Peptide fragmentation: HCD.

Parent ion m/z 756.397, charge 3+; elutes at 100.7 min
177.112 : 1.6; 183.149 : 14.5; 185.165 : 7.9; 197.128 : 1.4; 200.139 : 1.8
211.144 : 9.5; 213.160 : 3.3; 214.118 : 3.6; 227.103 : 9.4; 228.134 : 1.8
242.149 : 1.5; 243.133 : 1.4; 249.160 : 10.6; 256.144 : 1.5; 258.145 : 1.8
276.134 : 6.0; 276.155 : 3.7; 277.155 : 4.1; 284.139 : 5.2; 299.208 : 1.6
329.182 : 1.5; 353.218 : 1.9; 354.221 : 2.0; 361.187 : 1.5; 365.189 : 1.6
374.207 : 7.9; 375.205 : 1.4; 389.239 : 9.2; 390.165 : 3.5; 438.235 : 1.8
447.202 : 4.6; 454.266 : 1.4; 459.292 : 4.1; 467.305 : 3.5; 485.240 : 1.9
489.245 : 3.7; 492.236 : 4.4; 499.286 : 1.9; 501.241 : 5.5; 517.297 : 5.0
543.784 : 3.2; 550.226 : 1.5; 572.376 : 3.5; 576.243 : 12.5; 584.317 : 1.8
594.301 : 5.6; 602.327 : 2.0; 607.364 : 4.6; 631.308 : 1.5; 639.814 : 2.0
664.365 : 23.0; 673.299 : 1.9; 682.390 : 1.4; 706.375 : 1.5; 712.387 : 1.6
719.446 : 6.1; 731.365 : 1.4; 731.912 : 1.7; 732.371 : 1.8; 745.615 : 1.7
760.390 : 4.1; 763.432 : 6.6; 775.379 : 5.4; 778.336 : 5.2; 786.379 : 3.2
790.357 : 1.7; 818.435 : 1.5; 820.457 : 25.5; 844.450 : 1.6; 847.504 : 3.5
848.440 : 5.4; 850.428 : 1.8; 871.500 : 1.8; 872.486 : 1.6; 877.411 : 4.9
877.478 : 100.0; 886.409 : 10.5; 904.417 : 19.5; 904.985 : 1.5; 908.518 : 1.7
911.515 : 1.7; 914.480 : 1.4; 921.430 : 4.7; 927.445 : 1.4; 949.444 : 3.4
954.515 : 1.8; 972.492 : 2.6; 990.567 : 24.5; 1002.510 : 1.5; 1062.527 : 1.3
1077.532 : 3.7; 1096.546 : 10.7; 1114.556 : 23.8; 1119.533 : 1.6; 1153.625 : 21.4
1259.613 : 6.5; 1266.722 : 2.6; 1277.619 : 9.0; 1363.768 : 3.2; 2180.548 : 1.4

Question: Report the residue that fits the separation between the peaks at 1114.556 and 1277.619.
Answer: The residue matching the gap of 163.063 is tyrosine (Y), residue mass 163.063.

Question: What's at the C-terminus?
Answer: It is lysine (K).

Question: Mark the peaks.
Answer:
183.15  PI-CO internal
200.14  AK internal
211.14  PI internal
214.12  GGV internal
227.10  EP internal
228.13  LGG internal
242.15  QL internal
243.13  LE internal
249.16  IY-CO internal
256.14  PW-CO internal
258.15  y2-H2O+
276.13  FQ internal
276.16  y2+
277.16  IY internal
284.14  PW internal
329.18  b3+
361.19  GGVF internal
374.21  PIY internal
375.21  VFQ internal
389.24  y3+
390.17  YEP internal
447.20  PWY internal
492.24  b8-H2O++
499.29  y4-H2O+
501.24  b8++
517.30  y4+
576.24  PWYE internal
594.30  b5-H2O+
664.37  y5+
673.30  PWYEP internal
682.39  y12++
763.43  y6+
775.38  b6+
786.38  PWYEPI internal
820.46  y7+
877.48  y8+
886.41  b7-H2O+
904.42  b7+
990.57  y9+
1096.55  b9-H2O+
1114.56  b9+
1153.63  y10+
1259.61  b10-H2O+
1266.72  y11+
1277.62  b10+
1363.77  y12+

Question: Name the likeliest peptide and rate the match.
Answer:
1) EAKPWYEPIYLGGVFQLEK [confident, 99%]

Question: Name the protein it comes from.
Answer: Tumor necrosis factor (TNF, P01375), residues 186 to 204.

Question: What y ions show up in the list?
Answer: y2, y3, y4, y5, y6, y7, y8, y9, y10, y11 and y12.

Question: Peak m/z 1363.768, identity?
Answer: At m/z 1363.768: y12+, corresponding to the last 12 residues (PIYLGGVFQLEK), charge 1+.

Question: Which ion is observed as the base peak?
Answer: The peak at m/z 877.478 is assigned to y8+, which represents the last 8 residues (GGVFQLEK), charge 1+.